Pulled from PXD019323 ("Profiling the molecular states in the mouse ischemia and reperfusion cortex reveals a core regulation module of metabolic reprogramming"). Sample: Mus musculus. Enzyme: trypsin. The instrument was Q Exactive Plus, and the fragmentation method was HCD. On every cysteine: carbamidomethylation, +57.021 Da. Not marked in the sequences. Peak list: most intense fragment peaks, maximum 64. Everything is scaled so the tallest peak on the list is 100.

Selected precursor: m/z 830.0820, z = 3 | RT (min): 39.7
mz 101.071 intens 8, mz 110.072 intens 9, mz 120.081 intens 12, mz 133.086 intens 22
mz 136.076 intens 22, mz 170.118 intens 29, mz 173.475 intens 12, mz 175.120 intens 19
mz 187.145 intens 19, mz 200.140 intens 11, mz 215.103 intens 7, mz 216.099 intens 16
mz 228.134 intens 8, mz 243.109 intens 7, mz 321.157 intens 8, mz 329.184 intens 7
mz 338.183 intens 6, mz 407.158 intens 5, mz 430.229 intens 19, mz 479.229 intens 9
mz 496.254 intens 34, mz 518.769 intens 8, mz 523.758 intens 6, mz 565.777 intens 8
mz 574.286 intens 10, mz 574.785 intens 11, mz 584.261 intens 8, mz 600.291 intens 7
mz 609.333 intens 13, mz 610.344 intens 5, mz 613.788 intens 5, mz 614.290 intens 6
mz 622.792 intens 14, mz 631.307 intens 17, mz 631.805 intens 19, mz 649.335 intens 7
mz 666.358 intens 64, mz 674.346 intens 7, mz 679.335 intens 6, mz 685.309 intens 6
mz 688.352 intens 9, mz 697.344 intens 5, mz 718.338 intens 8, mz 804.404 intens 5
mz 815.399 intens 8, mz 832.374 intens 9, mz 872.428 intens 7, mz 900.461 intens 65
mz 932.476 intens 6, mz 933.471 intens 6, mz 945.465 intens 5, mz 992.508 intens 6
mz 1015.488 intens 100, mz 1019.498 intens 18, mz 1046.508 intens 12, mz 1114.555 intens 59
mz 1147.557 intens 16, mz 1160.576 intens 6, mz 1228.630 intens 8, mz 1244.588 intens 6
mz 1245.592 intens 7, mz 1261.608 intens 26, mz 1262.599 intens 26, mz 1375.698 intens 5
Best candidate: TNK[+86.0368]FTHGFQNIVDAYGIGTYR
Confidence in the match: 0.90
Chemical formula: C113H166N30O34 | Matched intensity: 70% | Backbone bonds with an ion: 14 of 20 | Protein's organism: Mus musculus | Order taken from the database: T1-N2, F4-G7, A14-Y15, G18-T19
Identified fragments:
Q immonium 101.071
H immonium 110.072
F immonium 120.081
Y immonium 136.076
y1+ 175.120
internal NI-CO 200.140
internal VD 215.103
b2+ 216.099
internal NI 228.134
internal QN 243.109
y2-NH3+ 321.157
internal NK[+86.0368] 329.184
y2+ 338.183
internal DAYG 407.158
b3+ 430.229
y4-NH3+ 479.229
y4+ 496.254
b9++ 574.286
b9++ 13C 574.785
y5+ 609.333
b10-NH3++ 622.792
b10++ 631.307
b10++ 13C 631.805
y6-NH3+ 649.335
y6+ 666.358
b11-NH3++ 679.335
b7+ 872.428
y8+ 900.461
y9+ 1015.488
b8+ 1019.498
y10+ 1114.555
b9+ 1147.557
b10+ 1261.608